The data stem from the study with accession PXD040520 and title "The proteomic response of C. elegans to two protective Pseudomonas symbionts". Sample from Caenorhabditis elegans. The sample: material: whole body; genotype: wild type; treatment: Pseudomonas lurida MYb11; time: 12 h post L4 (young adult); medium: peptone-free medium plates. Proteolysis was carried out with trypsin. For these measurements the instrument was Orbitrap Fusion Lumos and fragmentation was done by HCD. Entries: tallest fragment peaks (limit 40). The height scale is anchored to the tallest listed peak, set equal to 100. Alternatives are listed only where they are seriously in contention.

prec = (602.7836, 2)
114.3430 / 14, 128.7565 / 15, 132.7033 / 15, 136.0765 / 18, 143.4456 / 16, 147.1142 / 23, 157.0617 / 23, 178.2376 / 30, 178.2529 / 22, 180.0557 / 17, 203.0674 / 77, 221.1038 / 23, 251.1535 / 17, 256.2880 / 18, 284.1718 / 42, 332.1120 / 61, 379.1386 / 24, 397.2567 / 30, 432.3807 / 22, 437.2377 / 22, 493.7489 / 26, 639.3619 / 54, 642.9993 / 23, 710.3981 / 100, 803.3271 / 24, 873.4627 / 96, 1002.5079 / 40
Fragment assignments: 136.0765: imm(Y), 147.1142: y1+, 203.0674: b2+, 251.1535: LH internal, 284.1718: y2+, 332.1120: b3+, 397.2567: y3+, 437.2377: y7++, 639.3619: y5+, 710.3981: y6+, 873.4627: y7+, 1002.5079: y8+
Best candidate: SDEYANQLHK (high)
Mass error: +0.5 ppm
Backbone bonds with an ion: 7 of 9
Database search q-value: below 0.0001
Protein: Ribosome assembly factor mrt4 (CELE_F10E7.5, Q19302)
Order taken from the database: S1-D2, N6-Q7